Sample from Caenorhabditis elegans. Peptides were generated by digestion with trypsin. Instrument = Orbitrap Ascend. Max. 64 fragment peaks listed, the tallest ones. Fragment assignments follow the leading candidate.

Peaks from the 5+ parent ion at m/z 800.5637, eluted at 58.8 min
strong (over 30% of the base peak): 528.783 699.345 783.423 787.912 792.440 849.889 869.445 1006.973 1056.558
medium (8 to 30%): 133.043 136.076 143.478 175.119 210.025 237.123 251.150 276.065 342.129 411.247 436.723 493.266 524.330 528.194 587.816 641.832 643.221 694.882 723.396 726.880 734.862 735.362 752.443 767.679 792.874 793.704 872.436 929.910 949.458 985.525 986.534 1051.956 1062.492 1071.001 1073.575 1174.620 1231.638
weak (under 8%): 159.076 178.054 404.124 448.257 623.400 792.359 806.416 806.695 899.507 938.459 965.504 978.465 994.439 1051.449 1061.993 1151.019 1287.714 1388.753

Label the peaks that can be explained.
175.119 y1 +R
411.247 y3 +VH
524.330 y4 +I
623.400 y5 +V
752.443 y6 +E
899.507 y7 +F
986.534 y8 +S
1073.575 y9 +S
1174.620 y10 +T
587.816 y10^2
1287.714 y11 +L
1388.753 y12 +T
694.882 y12^2
787.912 y13^2 +E[+57.0215]
869.445 y14^2 +Y
949.458 y15^2 +C[+57.0215]
1006.973 y16^2 +D
1071.001 y17^2 +Q
1151.019 y18^2 +C[+57.0215]
767.679 y18^3
251.150 b2 +LH
872.436 b7
436.723 b7^2
985.525 b8 +L
493.266 b8^2
1056.558 b9 +A
528.783 b9^2
641.832 b11^2 +PE
699.345 b12^2 +D
734.862 b13^2 +A
849.889 b15^2 +DD
929.910 b16^2 +C[+57.0215]
1051.449 b18^2 +QD
1061.993 y17-18^2
1062.492 y17-17^2
276.065 int DC[+57.0215]
342.129 int PED
404.124 int DC[+57.0215]Q
528.194 int PEDAD
643.221 int PEDADD
133.043 imm C(cam)
136.076 imm Y
735.362 b13^2 isotope
1051.956 b18^2 isotope

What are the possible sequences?
LHQNLHELAPEDADDC[+57.0215]QDC[+57.0215]YE[+57.0215]TLTSSFEVIVHR (good)